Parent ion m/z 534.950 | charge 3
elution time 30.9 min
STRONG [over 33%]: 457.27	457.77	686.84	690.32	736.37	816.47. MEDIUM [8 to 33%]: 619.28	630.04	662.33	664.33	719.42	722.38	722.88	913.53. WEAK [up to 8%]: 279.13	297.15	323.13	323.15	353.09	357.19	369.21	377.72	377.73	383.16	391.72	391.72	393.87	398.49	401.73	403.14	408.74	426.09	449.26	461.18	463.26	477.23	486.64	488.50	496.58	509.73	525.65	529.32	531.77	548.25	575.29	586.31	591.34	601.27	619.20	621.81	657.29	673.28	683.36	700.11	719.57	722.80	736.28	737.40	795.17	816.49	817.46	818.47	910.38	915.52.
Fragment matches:
ion	m/z
internal REA	357.19
y7++	408.74
y8++	457.27
y8++ M+1	457.77
b4+	548.25
internal PFRGQ	586.31
b5-H2O+	601.27
b5+	619.28
a6+	662.33
internal PPFRGQ	683.36
b12++	686.84
b6+	690.32
y6+	719.42
b13++	736.37
y7+	816.47
y8+	913.53
Best hit: DFREAAPPFRGQVL (almost certain, 99%)
Mods: none
Elemental formula: C73H111N21O20
Calculated mass: 1601.8314 Da
Share of listed intensity explained: 57%
Bonds covered: 7 of 13
Protein match: Protein disulfide-isomerase A2 (Pdia2, D3Z6P0)
Order not shown by the fragments: D1-E4, F9-Q12

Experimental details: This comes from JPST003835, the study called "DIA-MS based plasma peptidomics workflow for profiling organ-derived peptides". Source species: Mus musculus. Sample conditions: material: pancreas; extract: endogenous peptide extract. The experiment did not involve protease digestion of the sample. Which instrument? timsTOF HT.